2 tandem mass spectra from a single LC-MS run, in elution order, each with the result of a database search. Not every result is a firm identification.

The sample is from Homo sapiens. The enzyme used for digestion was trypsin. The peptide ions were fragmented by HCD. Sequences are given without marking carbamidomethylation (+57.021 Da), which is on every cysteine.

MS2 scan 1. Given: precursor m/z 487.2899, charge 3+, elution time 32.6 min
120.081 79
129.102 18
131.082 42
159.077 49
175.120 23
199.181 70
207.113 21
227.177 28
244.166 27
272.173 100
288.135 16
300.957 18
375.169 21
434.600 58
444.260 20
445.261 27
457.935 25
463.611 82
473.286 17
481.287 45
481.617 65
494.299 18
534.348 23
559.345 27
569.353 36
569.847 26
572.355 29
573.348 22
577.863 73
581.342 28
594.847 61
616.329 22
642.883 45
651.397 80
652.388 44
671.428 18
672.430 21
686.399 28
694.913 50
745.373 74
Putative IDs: {"ASFSIKIRREPR": "confident, 99%"}
Monoisotopic mass: 1458.8419 Da | Bonds covered: 6 of 11 | Neutral mass: 1458.848 Da | Order not fixed by the main ion series: I5-E10
Explained peaks: 175.120 y_1, 272.173 y_2, 534.348 y_8(2+), 577.863 y_9(2+), 651.397 y_10(2+), 434.600 y_10(3+), 694.913 y_11(2+), 463.611 y_11(3+), 159.077 b_2, 594.847 b_10(2+), 569.353 y_9-NH3(2+), 642.883 y_10-NH3(2+), 686.399 y_11-NH3(2+), 288.135 b_3-H2O, 375.169 b_4-H2O, 131.082 a_2, 481.287 p-H2O(3+), 481.617 p-NH3(3+), 120.081 imm. F

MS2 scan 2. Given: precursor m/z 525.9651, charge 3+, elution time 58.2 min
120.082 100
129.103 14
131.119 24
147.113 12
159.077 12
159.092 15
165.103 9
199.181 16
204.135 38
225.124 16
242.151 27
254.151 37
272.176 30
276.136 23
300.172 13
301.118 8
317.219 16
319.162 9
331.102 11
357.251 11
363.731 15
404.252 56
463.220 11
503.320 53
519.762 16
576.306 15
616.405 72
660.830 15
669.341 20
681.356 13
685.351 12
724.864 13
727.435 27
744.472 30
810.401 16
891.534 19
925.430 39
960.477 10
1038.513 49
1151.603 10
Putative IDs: {"ASLIN[+0.9840]NAFQLVSIGK": "possible, 60%", "ASLINN[+0.9840]AFQLVSIGK": "possible, 40%"}
These differ only in where the modification sits.
Neutral mass: 1574.873 Da
Explained peaks, assuming the first: 147.113 y_1, 204.135 y_2, 317.219 y_3, 404.252 y_4, 503.320 y_5, 616.405 y_6, 891.534 y_8, 159.077 b_2, 685.351 b_7, 960.477 b_9, 129.103 y_1-H2O, 727.435 y_7-NH3, 363.731 y_7-H2O(2+), 254.151 b_3-H2O, 242.151 QL internal, 276.136 FQ internal, 301.118 N[+0.9840]NA internal, 120.082 imm. F